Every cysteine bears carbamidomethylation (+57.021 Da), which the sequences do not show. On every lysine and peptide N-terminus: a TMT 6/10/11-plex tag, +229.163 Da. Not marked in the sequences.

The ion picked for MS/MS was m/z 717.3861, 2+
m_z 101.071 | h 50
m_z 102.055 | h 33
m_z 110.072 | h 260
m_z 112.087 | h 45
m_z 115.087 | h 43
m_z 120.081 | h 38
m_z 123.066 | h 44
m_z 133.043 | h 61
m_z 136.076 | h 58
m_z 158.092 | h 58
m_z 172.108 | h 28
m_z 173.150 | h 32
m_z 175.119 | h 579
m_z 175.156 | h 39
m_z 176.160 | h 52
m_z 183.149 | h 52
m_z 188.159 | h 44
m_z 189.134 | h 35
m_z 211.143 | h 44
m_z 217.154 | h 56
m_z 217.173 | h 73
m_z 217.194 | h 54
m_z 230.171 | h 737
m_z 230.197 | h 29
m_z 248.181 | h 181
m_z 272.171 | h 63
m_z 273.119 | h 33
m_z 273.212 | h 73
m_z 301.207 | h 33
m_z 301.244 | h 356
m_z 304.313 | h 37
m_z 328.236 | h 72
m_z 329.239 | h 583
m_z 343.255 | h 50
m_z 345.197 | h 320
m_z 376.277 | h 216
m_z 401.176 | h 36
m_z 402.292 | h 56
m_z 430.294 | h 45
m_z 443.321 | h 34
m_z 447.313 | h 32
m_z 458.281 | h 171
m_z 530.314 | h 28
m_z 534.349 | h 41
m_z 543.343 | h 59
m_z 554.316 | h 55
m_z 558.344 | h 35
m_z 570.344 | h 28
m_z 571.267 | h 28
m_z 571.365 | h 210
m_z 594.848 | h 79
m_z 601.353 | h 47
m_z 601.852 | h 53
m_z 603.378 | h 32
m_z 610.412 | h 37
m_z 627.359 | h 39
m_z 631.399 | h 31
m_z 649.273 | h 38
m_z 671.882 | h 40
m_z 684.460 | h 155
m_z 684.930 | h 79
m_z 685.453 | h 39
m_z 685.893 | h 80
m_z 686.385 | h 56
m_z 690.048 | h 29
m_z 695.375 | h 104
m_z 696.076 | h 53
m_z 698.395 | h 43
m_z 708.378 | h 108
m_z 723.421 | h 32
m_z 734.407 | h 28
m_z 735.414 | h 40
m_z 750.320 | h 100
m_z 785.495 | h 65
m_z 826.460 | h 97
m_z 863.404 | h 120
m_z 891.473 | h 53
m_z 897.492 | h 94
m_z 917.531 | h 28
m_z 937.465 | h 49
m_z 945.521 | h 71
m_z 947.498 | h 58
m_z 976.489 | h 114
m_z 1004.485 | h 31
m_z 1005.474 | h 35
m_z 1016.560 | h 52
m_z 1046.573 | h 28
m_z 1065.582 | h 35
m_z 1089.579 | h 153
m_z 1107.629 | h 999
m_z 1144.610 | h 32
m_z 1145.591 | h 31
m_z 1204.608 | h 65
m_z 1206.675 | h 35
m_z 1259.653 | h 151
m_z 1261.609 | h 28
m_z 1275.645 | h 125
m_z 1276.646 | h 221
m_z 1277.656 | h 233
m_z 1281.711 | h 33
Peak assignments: 175.119 [y1 +R]; 649.273 [y5]; 750.320 [y6 +T]; 863.404 [y7 +L]; 976.489 [y8 +L]; 1089.579 [y9 +L]; 345.197 [b1 +D]; 458.281 [b2 +L]; 571.365 [b3 +L]; 785.495 [b5 +LT]; 945.521 [b6 +C]; 1016.560 [b7 +A]; 1259.653 [b9 +QD]; 158.092 [y1-NH3]; 273.119 [y2-NH3]; 401.176 [y3-NH3]; 917.531 [a6]; 708.378 [parent-H2O^2+]; 101.071 [imm. Q]; 112.087 [imm. R-NH3]; 133.043 [imm. C(cam)]; 230.171 [cleaved tag]
ID: DLLLTCAQDR
Probability correct: 0.99
Other possibilities: -
Modifications: only the fixed ones
Formula: C57[13C]4H105N16[15N]O20S
Precursor mass error: +2.1 ppm
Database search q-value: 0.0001
Protein: Echinoderm microtubule-associated protein-like 4 (Eml4, A0A0G2K2Z0)
Residues: 616-625
Observed mass: 1432.758 Da
Order taken from the database: Q8-D9

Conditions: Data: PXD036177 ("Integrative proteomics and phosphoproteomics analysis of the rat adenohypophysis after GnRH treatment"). Derived from Rattus norvegicus. The sample: material: adenohypophysis; multiplexed conditions: negative control and GnRH (gonadorelin) treated. Peptides were produced with trypsin as the protease. Setup: Q Exactive HF, HCD.